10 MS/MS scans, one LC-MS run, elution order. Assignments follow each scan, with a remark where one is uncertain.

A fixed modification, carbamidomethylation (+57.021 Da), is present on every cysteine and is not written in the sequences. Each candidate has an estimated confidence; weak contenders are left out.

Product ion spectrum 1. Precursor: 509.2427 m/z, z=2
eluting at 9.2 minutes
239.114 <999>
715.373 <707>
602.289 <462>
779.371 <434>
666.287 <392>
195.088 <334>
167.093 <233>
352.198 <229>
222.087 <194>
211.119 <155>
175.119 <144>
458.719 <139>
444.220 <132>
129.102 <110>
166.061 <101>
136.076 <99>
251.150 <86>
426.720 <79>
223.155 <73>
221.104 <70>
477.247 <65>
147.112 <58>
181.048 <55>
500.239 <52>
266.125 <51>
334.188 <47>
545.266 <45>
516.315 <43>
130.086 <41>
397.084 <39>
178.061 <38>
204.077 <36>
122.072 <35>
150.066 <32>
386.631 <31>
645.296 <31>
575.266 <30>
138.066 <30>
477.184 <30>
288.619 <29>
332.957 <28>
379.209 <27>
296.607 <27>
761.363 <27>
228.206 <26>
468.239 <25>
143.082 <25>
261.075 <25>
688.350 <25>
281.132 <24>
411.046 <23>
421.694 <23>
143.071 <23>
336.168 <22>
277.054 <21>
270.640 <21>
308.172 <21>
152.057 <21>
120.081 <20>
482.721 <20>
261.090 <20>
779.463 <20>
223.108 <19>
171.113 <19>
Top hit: THLGTGM[+15.9949]ER
Certainty: 0.99
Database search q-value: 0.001
Protein's organism: Homo sapiens
Residues the ladder does not order: G4-E8
Interpreted peaks:
239.114 <999> b2
715.373 <707> y7-CH4SO
602.289 <462> y6-CH4SO
779.371 <434> y7
666.287 <392> y6
195.088 <334> ?
167.093 <233> ?
352.198 <229> b3
222.087 <194> ?
211.119 <155> a2
175.119 <144> y1
458.719 <139> y8++
444.220 <132> y4-CH4SO
129.102 <110> ?
166.061 <101> ?
136.076 <99> ?
251.150 <86> int HL
426.720 <79> y8-CH4SO++
223.155 <73> int HL-CO
221.104 <70> b2-H2O
477.247 <65> prec-CH4SO++
147.112 <58> ?
181.048 <55> ?
500.239 <52> prec-H2O++
266.125 <51> ?
334.188 <47> b3-H2O
545.266 <45> y5-CH4SO
516.315 <43> ?
130.086 <41> ?
397.084 <39> ?
178.061 <38> ?
204.077 <36> ?
122.072 <35> ?
150.066 <32> ?
386.631 <31> ?
645.296 <31> ?
575.266 <30> ?
138.066 <30> ?
477.184 <30> ?
288.619 <29> ?
332.957 <28> ?
379.209 <27> ?
296.607 <27> ?
761.363 <27> y7-H2O
228.206 <26> ?
468.239 <25> ?
143.082 <25> ?
261.075 <25> ?
688.350 <25> ?
281.132 <24> ?
411.046 <23> ?
421.694 <23> ?
143.071 <23> ?
336.168 <22> ?
277.054 <21> ?
270.640 <21> ?
308.172 <21> int HLG
152.057 <21> ?
120.081 <20> ?
482.721 <20> ?
261.090 <20> ?
779.463 <20> ?
223.108 <19> ?
171.113 <19> int LG

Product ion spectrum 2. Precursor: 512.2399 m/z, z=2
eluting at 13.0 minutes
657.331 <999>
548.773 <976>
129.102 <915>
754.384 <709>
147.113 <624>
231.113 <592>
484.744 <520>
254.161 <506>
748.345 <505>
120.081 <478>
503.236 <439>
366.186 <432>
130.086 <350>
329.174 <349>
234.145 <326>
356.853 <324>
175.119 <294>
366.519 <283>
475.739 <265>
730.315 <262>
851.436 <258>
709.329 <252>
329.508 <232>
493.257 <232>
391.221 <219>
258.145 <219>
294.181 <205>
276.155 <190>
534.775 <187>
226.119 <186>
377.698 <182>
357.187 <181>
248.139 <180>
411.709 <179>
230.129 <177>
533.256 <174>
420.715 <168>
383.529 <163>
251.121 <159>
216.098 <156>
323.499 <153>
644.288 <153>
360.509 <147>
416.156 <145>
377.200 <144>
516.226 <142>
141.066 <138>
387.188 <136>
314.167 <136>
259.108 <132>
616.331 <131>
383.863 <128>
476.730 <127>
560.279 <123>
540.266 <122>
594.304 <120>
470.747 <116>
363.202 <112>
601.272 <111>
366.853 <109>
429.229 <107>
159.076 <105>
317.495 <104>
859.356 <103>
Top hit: QFSQQEEK
Certainty: 0.99
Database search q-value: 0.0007
Protein's organism: Homo sapiens
Residues the ladder does not order: Q1-F2, S3-Q4, Q5-E6
Interpreted peaks:
657.331 <999> ?
548.773 <976> ?
129.102 <915> y1-H2O
754.384 <709> ?
147.113 <624> y1
231.113 <592> ?
484.744 <520> ?
254.161 <506> ?
748.345 <505> y6
120.081 <478> imm(F)
503.236 <439> prec-H2O++
366.186 <432> ?
130.086 <350> y1-NH3
329.174 <349> ?
234.145 <326> ?
356.853 <324> ?
175.119 <294> ?
366.519 <283> ?
475.739 <265> ?
730.315 <262> b6-H2O
851.436 <258> ?
709.329 <252> ?
329.508 <232> ?
493.257 <232> ?
391.221 <219> ?
258.145 <219> y2-H2O
294.181 <205> ?
276.155 <190> y2
534.775 <187> ?
226.119 <186> ?
377.698 <182> ?
357.187 <181> ?
248.139 <180> a2
411.709 <179> ?
230.129 <177> ?
533.256 <174> y4
420.715 <168> ?
383.529 <163> ?
251.121 <159> ?
216.098 <156> ?
323.499 <153> ?
644.288 <153> y5-NH3
360.509 <147> ?
416.156 <145> ?
377.200 <144> ?
516.226 <142> y4-NH3
141.066 <138> ?
387.188 <136> y3-H2O
314.167 <136> ?
259.108 <132> b2-NH3
616.331 <131> ?
383.863 <128> ?
476.730 <127> ?
560.279 <123> ?
540.266 <122> ?
594.304 <120> ?
470.747 <116> ?
363.202 <112> ?
601.272 <111> b5-H2O
366.853 <109> ?
429.229 <107> ?
159.076 <105> ?
317.495 <104> ?
859.356 <103> b7-H2O

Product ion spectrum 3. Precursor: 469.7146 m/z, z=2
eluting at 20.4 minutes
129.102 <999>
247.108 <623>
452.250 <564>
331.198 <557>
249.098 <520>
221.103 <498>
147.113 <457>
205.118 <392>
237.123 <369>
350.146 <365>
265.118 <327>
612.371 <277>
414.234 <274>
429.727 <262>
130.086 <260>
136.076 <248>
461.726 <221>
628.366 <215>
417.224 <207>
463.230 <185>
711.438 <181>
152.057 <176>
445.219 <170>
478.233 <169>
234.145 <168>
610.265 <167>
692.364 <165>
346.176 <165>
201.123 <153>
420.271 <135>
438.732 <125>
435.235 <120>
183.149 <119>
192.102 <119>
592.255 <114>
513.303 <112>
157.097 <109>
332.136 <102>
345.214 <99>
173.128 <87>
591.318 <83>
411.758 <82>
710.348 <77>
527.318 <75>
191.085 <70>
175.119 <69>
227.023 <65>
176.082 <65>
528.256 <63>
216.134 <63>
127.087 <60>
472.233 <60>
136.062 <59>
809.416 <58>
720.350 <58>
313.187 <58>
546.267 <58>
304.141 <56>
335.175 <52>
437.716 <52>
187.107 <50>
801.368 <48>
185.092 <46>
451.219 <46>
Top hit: M[+15.9949]ATFHGMK
Certainty: 0.90
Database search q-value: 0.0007
Protein's organism: Homo sapiens
Residues the ladder does not order: M1-A2, T3-F4, G6-M7
Interpreted peaks:
129.102 <999> y1-H2O
247.108 <623> ?
452.250 <564> ?
331.198 <557> ?
249.098 <520> ?
221.103 <498> ?
147.113 <457> y1
205.118 <392> ?
237.123 <369> ?
350.146 <365> ?
265.118 <327> ?
612.371 <277> ?
414.234 <274> ?
429.727 <262> ?
130.086 <260> y1-NH3
136.076 <248> ?
461.726 <221> ?
628.366 <215> ?
417.224 <207> ?
463.230 <185> ?
711.438 <181> ?
152.057 <176> ?
445.219 <170> ?
478.233 <169> ?
234.145 <168> ?
610.265 <167> ?
692.364 <165> ?
346.176 <165> ?
201.123 <153> ?
420.271 <135> ?
438.732 <125> ?
435.235 <120> ?
183.149 <119> ?
192.102 <119> ?
592.255 <114> ?
513.303 <112> ?
157.097 <109> ?
332.136 <102> ?
345.214 <99> ?
173.128 <87> ?
591.318 <83> ?
411.758 <82> ?
710.348 <77> ?
527.318 <75> ?
191.085 <70> a2
175.119 <69> ?
227.023 <65> ?
176.082 <65> ?
528.256 <63> ?
216.134 <63> ?
127.087 <60> ?
472.233 <60> y4
136.062 <59> ?
809.416 <58> ?
720.350 <58> y6
313.187 <58> ?
546.267 <58> ?
304.141 <56> ?
335.175 <52> y3
437.716 <52> prec-CH4SO++
187.107 <50> ?
801.368 <48> ?
185.092 <46> ?
451.219 <46> ?

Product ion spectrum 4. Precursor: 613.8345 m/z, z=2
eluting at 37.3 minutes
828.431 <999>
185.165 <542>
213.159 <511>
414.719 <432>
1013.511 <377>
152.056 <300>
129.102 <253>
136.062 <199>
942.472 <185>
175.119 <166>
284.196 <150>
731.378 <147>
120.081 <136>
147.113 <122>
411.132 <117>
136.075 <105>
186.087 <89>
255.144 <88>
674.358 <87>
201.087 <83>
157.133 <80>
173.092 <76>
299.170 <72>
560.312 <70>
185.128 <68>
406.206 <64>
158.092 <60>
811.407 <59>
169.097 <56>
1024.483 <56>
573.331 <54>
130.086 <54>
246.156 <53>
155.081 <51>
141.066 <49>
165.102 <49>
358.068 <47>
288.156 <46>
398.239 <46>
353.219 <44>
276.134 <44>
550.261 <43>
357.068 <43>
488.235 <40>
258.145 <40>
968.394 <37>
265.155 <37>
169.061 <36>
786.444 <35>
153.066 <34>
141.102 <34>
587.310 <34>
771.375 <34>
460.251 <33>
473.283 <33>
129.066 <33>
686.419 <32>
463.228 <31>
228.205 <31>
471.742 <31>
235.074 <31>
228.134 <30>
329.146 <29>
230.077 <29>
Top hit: VLANPGNSQVAR via the M+1 peak
Certainty: 0.90
Residues the ladder does not order: V1-L2, Q9-V10
Interpreted peaks:
828.431 <999> y8
185.165 <542> a2
213.159 <511> b2
414.719 <432> y8++
1013.511 <377> y10
152.056 <300> ?
129.102 <253> ?
136.062 <199> ?
942.472 <185> y9
175.119 <166> y1
284.196 <150> b3
731.378 <147> y7
120.081 <136> ?
147.113 <122> ?
411.132 <117> ?
136.075 <105> ?
186.087 <89> int AN
255.144 <88> ?
674.358 <87> y6
201.087 <83> ?
157.133 <80> int LA-CO
173.092 <76> ?
299.170 <72> int LAN
560.312 <70> y5
185.128 <68> int LA
406.206 <64> y8-NH3++
158.092 <60> y1-NH3
811.407 <59> y8-NH3
169.097 <56> ?
1024.483 <56> ?
573.331 <54> ?
130.086 <54> ?
246.156 <53> y2
155.081 <51> int PG
141.066 <49> ?
165.102 <49> ?
358.068 <47> ?
288.156 <46> ?
398.239 <46> b4
353.219 <44> ?
276.134 <44> ?
550.261 <43> ?
357.068 <43> ?
488.235 <40> ?
258.145 <40> ?
968.394 <37> ?
265.155 <37> ?
169.061 <36> ?
786.444 <35> ?
153.066 <34> ?
141.102 <34> ?
587.310 <34> ?
771.375 <34> ?
460.251 <33> ?
473.283 <33> y4
129.066 <33> ?
686.419 <32> ?
463.228 <31> y9-NH3++
228.205 <31> ?
471.742 <31> y9++
235.074 <31> ?
228.134 <30> int QV
329.146 <29> ?
230.077 <29> ?

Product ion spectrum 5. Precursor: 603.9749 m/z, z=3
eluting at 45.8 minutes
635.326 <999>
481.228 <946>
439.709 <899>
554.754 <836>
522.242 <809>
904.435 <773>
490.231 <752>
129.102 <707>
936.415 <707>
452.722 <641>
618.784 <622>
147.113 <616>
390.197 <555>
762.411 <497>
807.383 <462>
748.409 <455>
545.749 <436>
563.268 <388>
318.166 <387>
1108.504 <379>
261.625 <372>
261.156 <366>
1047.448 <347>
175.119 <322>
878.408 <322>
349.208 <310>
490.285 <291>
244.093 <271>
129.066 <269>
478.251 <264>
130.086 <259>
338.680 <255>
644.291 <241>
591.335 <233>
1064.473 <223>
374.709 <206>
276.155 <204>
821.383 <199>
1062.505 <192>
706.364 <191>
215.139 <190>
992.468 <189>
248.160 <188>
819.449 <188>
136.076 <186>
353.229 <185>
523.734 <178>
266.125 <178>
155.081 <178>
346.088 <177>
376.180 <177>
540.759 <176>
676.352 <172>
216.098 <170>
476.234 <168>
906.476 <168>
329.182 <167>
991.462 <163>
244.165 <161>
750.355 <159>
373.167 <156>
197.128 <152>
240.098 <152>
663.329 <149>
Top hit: HQQQLLASPGSSTVDNK
Certainty: 0.99
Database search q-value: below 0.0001
Protein's organism: Homo sapiens
Residues the ladder does not order: H1-Q2, S12-V14
Interpreted peaks:
635.326 <999> b5
481.228 <946> ?
439.709 <899> ?
554.754 <836> ?
522.242 <809> b4
904.435 <773> y9
490.231 <752> ?
129.102 <707> y1-H2O
936.415 <707> ?
452.722 <641> y9++
618.784 <622> ?
147.113 <616> y1
390.197 <555> ?
762.411 <497> ?
807.383 <462> y8
748.409 <455> b6
545.749 <436> ?
563.268 <388> ?
318.166 <387> b5++
1108.504 <379> ?
261.625 <372> b4++
261.156 <366> y2
1047.448 <347> ?
175.119 <322> ?
878.408 <322> ?
349.208 <310> ?
490.285 <291> ?
244.093 <271> ?
129.066 <269> ?
478.251 <264> ?
130.086 <259> y1-NH3
338.680 <255> ?
644.291 <241> ?
591.335 <233> ?
1064.473 <223> ?
374.709 <206> b6++
276.155 <204> ?
821.383 <199> ?
1062.505 <192> y11
706.364 <191> ?
215.139 <190> ?
992.468 <189> y10 M+1
248.160 <188> ?
819.449 <188> b7
136.076 <186> ?
353.229 <185> ?
523.734 <178> ?
266.125 <178> b2
155.081 <178> ?
346.088 <177> ?
376.180 <177> y3
540.759 <176> ?
676.352 <172> ?
216.098 <170> ?
476.234 <168> ?
906.476 <168> b8
329.182 <167> ?
991.462 <163> y10
244.165 <161> ?
750.355 <159> y7
373.167 <156> ?
197.128 <152> ?
240.098 <152> ?
663.329 <149> y6

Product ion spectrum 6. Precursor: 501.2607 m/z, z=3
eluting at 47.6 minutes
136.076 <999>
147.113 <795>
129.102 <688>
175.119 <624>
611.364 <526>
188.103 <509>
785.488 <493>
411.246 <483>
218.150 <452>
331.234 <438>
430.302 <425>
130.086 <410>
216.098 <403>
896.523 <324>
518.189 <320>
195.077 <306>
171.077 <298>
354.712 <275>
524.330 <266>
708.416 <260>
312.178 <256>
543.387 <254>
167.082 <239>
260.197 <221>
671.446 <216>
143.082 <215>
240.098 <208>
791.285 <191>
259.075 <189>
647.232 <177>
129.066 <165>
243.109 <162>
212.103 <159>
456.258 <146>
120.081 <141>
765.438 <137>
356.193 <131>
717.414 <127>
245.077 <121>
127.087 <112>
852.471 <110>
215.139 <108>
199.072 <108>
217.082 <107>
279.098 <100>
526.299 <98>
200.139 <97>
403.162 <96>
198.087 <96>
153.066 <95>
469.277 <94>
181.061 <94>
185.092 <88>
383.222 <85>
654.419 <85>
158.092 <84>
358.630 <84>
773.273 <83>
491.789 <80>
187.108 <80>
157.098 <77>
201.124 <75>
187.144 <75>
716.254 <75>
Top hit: QM[+15.9949]LTASHTLAVDAK
Certainty: 0.60
Could also be: anything else (confidence 0.40)
Interpreted peaks:
136.076 <999> ?
147.113 <795> y1
129.102 <688> y1-H2O
175.119 <624> ?
611.364 <526> ?
188.103 <509> ?
785.488 <493> ?
411.246 <483> ?
218.150 <452> y2
331.234 <438> ?
430.302 <425> ?
130.086 <410> y1-NH3
216.098 <403> ?
896.523 <324> ?
518.189 <320> ?
195.077 <306> ?
171.077 <298> ?
354.712 <275> ?
524.330 <266> ?
708.416 <260> ?
312.178 <256> ?
543.387 <254> ?
167.082 <239> ?
260.197 <221> ?
671.446 <216> ?
143.082 <215> ?
240.098 <208> ?
791.285 <191> ?
259.075 <189> b2-NH3
647.232 <177> ?
129.066 <165> ?
243.109 <162> ?
212.103 <159> b2-CH4SO
456.258 <146> ?
120.081 <141> ?
765.438 <137> ?
356.193 <131> ?
717.414 <127> y7
245.077 <121> ?
127.087 <112> ?
852.471 <110> ?
215.139 <108> ?
199.072 <108> ?
217.082 <107> ?
279.098 <100> ?
526.299 <98> ?
200.139 <97> y2-H2O
403.162 <96> ?
198.087 <96> ?
153.066 <95> ?
469.277 <94> ?
181.061 <94> ?
185.092 <88> ?
383.222 <85> ?
654.419 <85> ?
158.092 <84> ?
358.630 <84> ?
773.273 <83> ?
491.789 <80> ?
187.108 <80> ?
157.098 <77> ?
201.124 <75> y2-NH3
187.144 <75> ?
716.254 <75> ?

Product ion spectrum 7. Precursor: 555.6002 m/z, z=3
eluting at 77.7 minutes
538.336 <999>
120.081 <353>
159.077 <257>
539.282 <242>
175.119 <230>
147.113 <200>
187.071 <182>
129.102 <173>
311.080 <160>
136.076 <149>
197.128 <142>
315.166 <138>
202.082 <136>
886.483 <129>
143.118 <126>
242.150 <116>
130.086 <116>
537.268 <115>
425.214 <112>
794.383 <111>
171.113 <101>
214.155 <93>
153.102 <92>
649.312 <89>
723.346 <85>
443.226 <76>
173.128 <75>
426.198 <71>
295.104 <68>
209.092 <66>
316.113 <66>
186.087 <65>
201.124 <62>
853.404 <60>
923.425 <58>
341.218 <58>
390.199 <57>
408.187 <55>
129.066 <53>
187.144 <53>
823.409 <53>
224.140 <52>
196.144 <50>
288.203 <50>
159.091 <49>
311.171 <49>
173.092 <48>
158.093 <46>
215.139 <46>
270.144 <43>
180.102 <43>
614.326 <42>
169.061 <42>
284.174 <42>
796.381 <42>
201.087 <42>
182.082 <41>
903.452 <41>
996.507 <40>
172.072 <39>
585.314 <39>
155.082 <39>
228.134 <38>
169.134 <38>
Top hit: LGQNGLDNGFAM[+15.9949]FHK
Certainty: 0.90
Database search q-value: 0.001
Protein's organism: Homo sapiens
Residues the ladder does not order: L1-G2, Q3-N8, A11-F13
Interpreted peaks:
538.336 <999> ?
120.081 <353> imm(F)
159.077 <257> ?
539.282 <242> ?
175.119 <230> ?
147.113 <200> y1
187.071 <182> ?
129.102 <173> y1-H2O
311.080 <160> ?
136.076 <149> ?
197.128 <142> ?
315.166 <138> ?
202.082 <136> ?
886.483 <129> ?
143.118 <126> a2
242.150 <116> ?
130.086 <116> y1-NH3
537.268 <115> ?
425.214 <112> ?
794.383 <111> b8-H2O
171.113 <101> b2
214.155 <93> ?
153.102 <92> b2-H2O
649.312 <89> y5
723.346 <85> ?
443.226 <76> ?
173.128 <75> ?
426.198 <71> ?
295.104 <68> ?
209.092 <66> ?
316.113 <66> ?
186.087 <65> ?
201.124 <62> ?
853.404 <60> y7
923.425 <58> ?
341.218 <58> ?
390.199 <57> ?
408.187 <55> ?
129.066 <53> ?
187.144 <53> ?
823.409 <53> ?
224.140 <52> ?
196.144 <50> ?
288.203 <50> ?
159.091 <49> ?
311.171 <49> ?
173.092 <48> ?
158.093 <46> ?
215.139 <46> ?
270.144 <43> ?
180.102 <43> ?
614.326 <42> ?
169.061 <42> ?
284.174 <42> y2
796.381 <42> y6
201.087 <42> ?
182.082 <41> ?
903.452 <41> y8-CH4SO
996.507 <40> ?
172.072 <39> ?
585.314 <39> y5-CH4SO
155.082 <39> ?
228.134 <38> ?
169.134 <38> ?

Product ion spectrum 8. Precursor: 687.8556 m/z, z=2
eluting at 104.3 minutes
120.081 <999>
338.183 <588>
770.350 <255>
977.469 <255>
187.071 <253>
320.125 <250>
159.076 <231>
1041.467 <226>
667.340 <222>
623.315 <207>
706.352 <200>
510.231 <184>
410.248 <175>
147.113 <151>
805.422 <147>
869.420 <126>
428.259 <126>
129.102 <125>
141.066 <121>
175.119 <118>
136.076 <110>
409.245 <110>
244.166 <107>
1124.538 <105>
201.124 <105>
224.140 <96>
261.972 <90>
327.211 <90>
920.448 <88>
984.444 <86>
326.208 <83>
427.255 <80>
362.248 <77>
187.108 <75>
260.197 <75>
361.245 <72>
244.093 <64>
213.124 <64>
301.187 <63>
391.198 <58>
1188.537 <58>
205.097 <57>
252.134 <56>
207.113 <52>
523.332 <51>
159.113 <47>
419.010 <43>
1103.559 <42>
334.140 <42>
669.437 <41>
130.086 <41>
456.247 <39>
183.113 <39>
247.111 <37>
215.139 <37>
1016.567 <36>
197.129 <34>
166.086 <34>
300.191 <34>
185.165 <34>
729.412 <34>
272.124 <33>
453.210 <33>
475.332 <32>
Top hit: SVLVM[+15.9949]MLEPDPK
Certainty: 0.45
Could also be: SVLVMM[+15.9949]LEPDPK (confidence 0.40)
These differ only in where the modification sits.
Protein's organism: Homo sapiens
Interpreted peaks for the leading candidate:
120.081 <999> ?
338.183 <588> ?
770.350 <255> ?
977.469 <255> ?
187.071 <253> ?
320.125 <250> ?
159.076 <231> ?
1041.467 <226> ?
667.340 <222> ?
623.315 <207> ?
706.352 <200> ?
510.231 <184> ?
410.248 <175> ?
147.113 <151> y1
805.422 <147> ?
869.420 <126> ?
428.259 <126> ?
129.102 <125> y1-H2O
141.066 <121> ?
175.119 <118> ?
136.076 <110> ?
409.245 <110> ?
244.166 <107> y2
1124.538 <105> ?
201.124 <105> ?
224.140 <96> ?
261.972 <90> ?
327.211 <90> ?
920.448 <88> ?
984.444 <86> ?
326.208 <83> ?
427.255 <80> ?
362.248 <77> ?
187.108 <75> b2
260.197 <75> ?
361.245 <72> ?
244.093 <64> ?
213.124 <64> ?
301.187 <63> ?
391.198 <58> ?
1188.537 <58> ?
205.097 <57> ?
252.134 <56> ?
207.113 <52> ?
523.332 <51> ?
159.113 <47> a2
419.010 <43> ?
1103.559 <42> ?
334.140 <42> ?
669.437 <41> ?
130.086 <41> y1-NH3
456.247 <39> y4
183.113 <39> ?
247.111 <37> ?
215.139 <37> ?
1016.567 <36> ?
197.129 <34> ?
166.086 <34> ?
300.191 <34> b3
185.165 <34> ?
729.412 <34> ?
272.124 <33> ?
453.210 <33> ?
475.332 <32> ?

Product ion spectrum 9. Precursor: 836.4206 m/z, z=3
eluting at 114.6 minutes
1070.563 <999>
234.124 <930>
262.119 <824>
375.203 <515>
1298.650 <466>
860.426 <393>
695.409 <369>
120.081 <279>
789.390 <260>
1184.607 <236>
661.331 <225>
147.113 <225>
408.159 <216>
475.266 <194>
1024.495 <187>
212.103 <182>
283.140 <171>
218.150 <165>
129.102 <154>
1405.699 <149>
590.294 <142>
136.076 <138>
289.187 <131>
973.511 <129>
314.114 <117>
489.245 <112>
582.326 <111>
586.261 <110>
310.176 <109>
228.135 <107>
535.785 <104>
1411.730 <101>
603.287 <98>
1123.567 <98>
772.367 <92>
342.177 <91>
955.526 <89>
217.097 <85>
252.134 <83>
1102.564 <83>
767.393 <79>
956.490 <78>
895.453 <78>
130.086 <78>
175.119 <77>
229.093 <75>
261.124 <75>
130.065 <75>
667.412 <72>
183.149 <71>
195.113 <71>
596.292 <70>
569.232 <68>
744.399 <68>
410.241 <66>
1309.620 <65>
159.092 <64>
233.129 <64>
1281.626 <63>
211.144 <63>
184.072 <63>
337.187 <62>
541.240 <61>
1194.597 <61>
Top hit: LPQGSLVPYM[+15.9949]PNAVEQASEAVYK
Certainty: 0.98
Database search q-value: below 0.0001
Protein's organism: Homo sapiens
Residues the ladder does not order: L1-P2, Q3-V7, P8-Y9, P11-N12, A17-V21
Interpreted peaks:
1070.563 <999> ?
234.124 <930> ?
262.119 <824> ?
375.203 <515> ?
1298.650 <466> ?
860.426 <393> ?
695.409 <369> b7
120.081 <279> ?
789.390 <260> ?
1184.607 <236> ?
661.331 <225> ?
147.113 <225> y1
408.159 <216> ?
475.266 <194> ?
1024.495 <187> y9
212.103 <182> ?
283.140 <171> ?
218.150 <165> ?
129.102 <154> y1-H2O
1405.699 <149> y13
590.294 <142> ?
136.076 <138> imm(Y)
289.187 <131> ?
973.511 <129> ?
314.114 <117> ?
489.245 <112> ?
582.326 <111> ?
586.261 <110> ?
310.176 <109> y2
228.135 <107> ?
535.785 <104> ?
1411.730 <101> ?
603.287 <98> ?
1123.567 <98> y10
772.367 <92> ?
342.177 <91> ?
955.526 <89> b9
217.097 <85> ?
252.134 <83> ?
1102.564 <83> b10
767.393 <79> y7
956.490 <78> ?
895.453 <78> y8
130.086 <78> y1-NH3
175.119 <77> ?
229.093 <75> ?
261.124 <75> ?
130.065 <75> ?
667.412 <72> a7
183.149 <71> a2
195.113 <71> ?
596.292 <70> ?
569.232 <68> ?
744.399 <68> ?
410.241 <66> ?
1309.620 <65> ?
159.092 <64> ?
233.129 <64> ?
1281.626 <63> ?
211.144 <63> b2
184.072 <63> ?
337.187 <62> ?
541.240 <61> ?
1194.597 <61> y11
Another precursor seems to contribute: NFINNPLAQADWAAK [z=2] - y2 (218.150); b2 (262.119); y3 (289.187); b3 (375.203); y4 (475.266); b4 (489.245); y5 (590.294); b5 (603.287); y6 (661.331); y7 (789.390); y8 (860.426); y9 (973.511); y10 (1070.563); y11 (1184.607); y12 (1298.650); y13 (1411.730)

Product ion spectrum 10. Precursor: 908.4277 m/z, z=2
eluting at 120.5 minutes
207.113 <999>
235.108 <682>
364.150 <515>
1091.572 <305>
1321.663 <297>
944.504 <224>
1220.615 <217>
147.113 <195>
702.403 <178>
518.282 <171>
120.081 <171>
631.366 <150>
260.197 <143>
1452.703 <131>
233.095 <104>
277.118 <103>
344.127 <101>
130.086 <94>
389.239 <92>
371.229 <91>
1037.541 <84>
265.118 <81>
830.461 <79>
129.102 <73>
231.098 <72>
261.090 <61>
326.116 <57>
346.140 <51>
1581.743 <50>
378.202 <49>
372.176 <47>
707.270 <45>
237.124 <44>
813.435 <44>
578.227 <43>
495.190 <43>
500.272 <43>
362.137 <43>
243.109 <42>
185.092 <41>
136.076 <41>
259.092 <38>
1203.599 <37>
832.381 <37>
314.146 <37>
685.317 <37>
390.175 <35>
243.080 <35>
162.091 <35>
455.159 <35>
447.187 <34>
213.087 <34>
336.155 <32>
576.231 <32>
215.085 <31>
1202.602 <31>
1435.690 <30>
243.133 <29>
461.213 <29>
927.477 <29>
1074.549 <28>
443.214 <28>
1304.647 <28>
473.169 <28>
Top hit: SFEMTEFNQALEEIK
Certainty: 0.99
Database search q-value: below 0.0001
Protein's organism: Homo sapiens
Residues the ladder does not order: S1-F2
Interpreted peaks:
207.113 <999> a2
235.108 <682> b2
364.150 <515> b3
1091.572 <305> y9
1321.663 <297> y11
944.504 <224> y8
1220.615 <217> y10
147.113 <195> y1
702.403 <178> y6
518.282 <171> y4
120.081 <171> imm(F)
631.366 <150> y5
260.197 <143> y2
1452.703 <131> y12
233.095 <104> int MT
277.118 <103> int FE
344.127 <101> int EMT-H2O
130.086 <94> y1-NH3
389.239 <92> y3
371.229 <91> y3-H2O
1037.541 <84> ?
265.118 <81> ?
830.461 <79> y7
129.102 <73> y1-H2O
231.098 <72> int TE
261.090 <61> int EM
326.116 <57> ?
346.140 <51> b3-H2O
1581.743 <50> y13
378.202 <49> ?
372.176 <47> int LEE
707.270 <45> b6-H2O
237.124 <44> ?
813.435 <44> y7-NH3
578.227 <43> b5-H2O
495.190 <43> b4
500.272 <43> y4-H2O
362.137 <43> int EMT
243.109 <42> int NQ
185.092 <41> ?
136.076 <41> ?
259.092 <38> int EE
1203.599 <37> y10-NH3
832.381 <37> ?
314.146 <37> int NQA
685.317 <37> ?
390.175 <35> int FNQ
243.080 <35> int EM-H2O
162.091 <35> ?
455.159 <35> ?
447.187 <34> ?
213.087 <34> int TE-H2O
336.155 <32> a3
576.231 <32> ?
215.085 <31> int MT-H2O
1202.602 <31> y10-H2O
1435.690 <30> ?
243.133 <29> int LE
461.213 <29> int FNQA
927.477 <29> y8-NH3
1074.549 <28> y9-NH3
443.214 <28> int ALEE
1304.647 <28> y11-NH3
473.169 <28> ?

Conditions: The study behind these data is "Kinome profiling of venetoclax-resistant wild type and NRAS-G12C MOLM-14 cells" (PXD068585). Taxonomy: Homo sapiens. Sample conditions: strain: MOLM-14; material: cells; genotype: NRAS G12C; extract: multiplexed kinase inhibitor bead enrichment. Protein digestion was performed with trypsin. Acquisition details: instrument Q Exactive HF, fragmentation HCD.